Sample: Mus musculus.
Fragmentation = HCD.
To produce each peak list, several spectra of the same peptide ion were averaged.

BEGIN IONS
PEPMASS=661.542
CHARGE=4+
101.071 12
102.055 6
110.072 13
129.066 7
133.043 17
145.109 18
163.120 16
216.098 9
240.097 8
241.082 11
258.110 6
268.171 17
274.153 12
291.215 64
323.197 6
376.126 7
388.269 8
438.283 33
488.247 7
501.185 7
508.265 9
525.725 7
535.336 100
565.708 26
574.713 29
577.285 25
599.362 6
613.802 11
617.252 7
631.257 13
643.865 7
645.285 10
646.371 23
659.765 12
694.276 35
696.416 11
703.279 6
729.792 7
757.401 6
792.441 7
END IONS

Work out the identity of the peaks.
| m/z | ion |
|---|---|
| 101.071 | immonium Q |
| 102.055 | immonium E |
| 110.072 | immonium H |
| 133.043 | immonium C(cam) |
| 145.109 | intact tag |
| 216.098 | SQ internal |
| 240.097 | QE-18 internal |
| 258.110 | QE internal |
| 268.171 | y3(2+) |
| 274.153 | b1 |
| 291.215 | y1 |
| 376.126 | C(+57.02)SQ internal |
| 438.283 | y2 |
| 501.185 | b7-18(2+) |
| 508.265 | b3 |
| 525.725 | b8-98(2+) |
| 535.336 | y3 |
| 565.708 | b8-18(2+) |
| 574.713 | b8(2+) |
| 577.285 | b4-98 |
| 631.257 | b9(2+) |
| 646.371 | y4-17 |
| 659.765 | b10(2+) |
| 694.276 | b11-18(2+) |
| 703.279 | b11(2+) |
| 729.792 | b12-18(2+) |
| 792.441 | y5 |

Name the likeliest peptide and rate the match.
(+144.10)-EPHS(+79.97)PC(+57.02)SELGSAC(+57.02)SQEQPFK(+144.10) (90%) or (+144.10)-EPHSPC(+57.02)S(+79.97)ELGSAC(+57.02)SQEQPFK(+144.10) (10%)